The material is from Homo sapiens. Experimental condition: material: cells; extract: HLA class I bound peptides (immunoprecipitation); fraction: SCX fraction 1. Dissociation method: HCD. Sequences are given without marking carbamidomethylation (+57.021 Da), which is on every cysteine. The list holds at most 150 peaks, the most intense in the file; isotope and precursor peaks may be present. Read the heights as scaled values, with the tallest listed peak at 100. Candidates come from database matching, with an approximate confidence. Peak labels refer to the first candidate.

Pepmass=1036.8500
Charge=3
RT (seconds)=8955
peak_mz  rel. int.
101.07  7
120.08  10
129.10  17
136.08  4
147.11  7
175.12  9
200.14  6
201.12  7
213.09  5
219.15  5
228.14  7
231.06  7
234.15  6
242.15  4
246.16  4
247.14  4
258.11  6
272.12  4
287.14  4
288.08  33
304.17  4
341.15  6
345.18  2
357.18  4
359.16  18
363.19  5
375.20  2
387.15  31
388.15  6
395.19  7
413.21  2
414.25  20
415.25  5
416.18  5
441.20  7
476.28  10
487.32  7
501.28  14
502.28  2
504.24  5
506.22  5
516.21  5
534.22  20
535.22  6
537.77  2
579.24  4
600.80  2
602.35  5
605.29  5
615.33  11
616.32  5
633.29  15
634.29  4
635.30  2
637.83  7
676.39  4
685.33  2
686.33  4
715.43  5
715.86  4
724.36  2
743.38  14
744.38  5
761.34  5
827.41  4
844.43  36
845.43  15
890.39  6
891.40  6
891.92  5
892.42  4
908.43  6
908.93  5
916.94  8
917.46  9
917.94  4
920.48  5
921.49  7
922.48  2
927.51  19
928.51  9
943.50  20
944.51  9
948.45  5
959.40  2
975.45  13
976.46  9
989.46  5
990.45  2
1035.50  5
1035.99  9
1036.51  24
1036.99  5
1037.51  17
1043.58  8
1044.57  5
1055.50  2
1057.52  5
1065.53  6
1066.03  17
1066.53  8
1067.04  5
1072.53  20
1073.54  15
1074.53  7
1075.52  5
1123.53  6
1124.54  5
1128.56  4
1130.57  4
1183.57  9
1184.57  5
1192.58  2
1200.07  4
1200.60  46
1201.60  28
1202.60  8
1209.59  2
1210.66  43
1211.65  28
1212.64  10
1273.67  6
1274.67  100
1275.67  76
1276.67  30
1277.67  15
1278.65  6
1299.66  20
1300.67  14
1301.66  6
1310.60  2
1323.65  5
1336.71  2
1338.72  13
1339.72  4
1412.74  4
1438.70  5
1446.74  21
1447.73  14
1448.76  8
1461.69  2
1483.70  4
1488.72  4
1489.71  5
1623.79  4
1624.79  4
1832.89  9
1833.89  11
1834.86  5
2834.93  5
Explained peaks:
mz,ion
175.12,y1 +R
246.16,y2 +A
414.25,y4 +PA
501.28,y5 +S
615.33,y6 +N
743.38,y7 +Q
844.43,y8 +T
943.50,y9 +V
1072.53,y10 +E
1200.60,y11 +Q
600.80,y11^2
1299.66,y12 +V
1446.74,y13 +F
1832.89,y17
916.94,y17^2
1183.57,b23^2
363.19,y7-18^2
827.41,y8-17
1055.50,y10-17
908.43,y17-17^2
975.45,b11-17
272.12,internal DGV
288.08,internal DDG
304.17,internal GVF
357.18,internal VQE
375.20,internal FVQ
387.15,internal DDGV
504.24,internal FVQE
101.07,Q immonium
120.08,F immonium
388.15,internal DDGV M+1
415.25,y4 M+1
502.28,y5 M+1
845.43,y8 M+1
908.93,y17-17^2 M+1
944.51,y9 M+1
976.46,b11-17 M+1
1073.54,y10 M+1
1201.60,y11 M+1
1202.60,y11 M+2
1300.67,y12 M+1
1301.66,y12 M+2
1833.89,y17 M+1
Ranked matches:
#1 [Gln->pyro-Glu]-QGSGSHGLTIAQRDDGVFVQEVTQNSPAAR (prob. 90%)
Precursor error: +8.4 ppm; Backbone bonds with an ion: 13 of 29; Measured neutral mass: 3107.528 Da; Residues the ladder does not order: Q1-R13, D14-V17, P27-A28